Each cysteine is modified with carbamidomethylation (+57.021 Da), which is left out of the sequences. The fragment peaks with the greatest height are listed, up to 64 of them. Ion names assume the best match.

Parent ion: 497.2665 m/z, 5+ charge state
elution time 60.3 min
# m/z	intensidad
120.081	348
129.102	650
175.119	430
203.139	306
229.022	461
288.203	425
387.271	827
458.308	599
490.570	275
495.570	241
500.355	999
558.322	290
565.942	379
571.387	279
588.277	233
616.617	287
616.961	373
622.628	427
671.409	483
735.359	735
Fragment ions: 175.119 [y1], 288.203 [y2], 387.271 [y3], 500.355 [y4], 735.359 [b13++], 565.942 [b15+++], 120.081 [F immonium]
Best match: KGSPESRLSFQHDPETSVLVLR
Confidence: probable, 90%
Molecular formula: C108H176N32O35; Monoisotopic mass: 2481.2976 Da; Precursor error: -0.6 ppm; Intensity explained: 46%; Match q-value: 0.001; Source protein: Neutral alpha-glucosidase AB (GANAB, Q14697); Protein positions: 908-929; Residues the ladder does not order: K1-D13, P14-E15, T16-V18

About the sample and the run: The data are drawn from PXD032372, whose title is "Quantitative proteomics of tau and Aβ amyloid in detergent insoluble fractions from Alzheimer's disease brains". The sample is from Homo sapiens. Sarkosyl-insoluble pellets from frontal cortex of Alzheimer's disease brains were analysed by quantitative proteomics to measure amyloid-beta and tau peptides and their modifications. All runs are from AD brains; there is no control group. Sample details: material: frontal cortex; clinical group: Alzheimer's disease. Proteins were cut into peptides with Lys-N. Setup: Orbitrap Eclipse, HCD.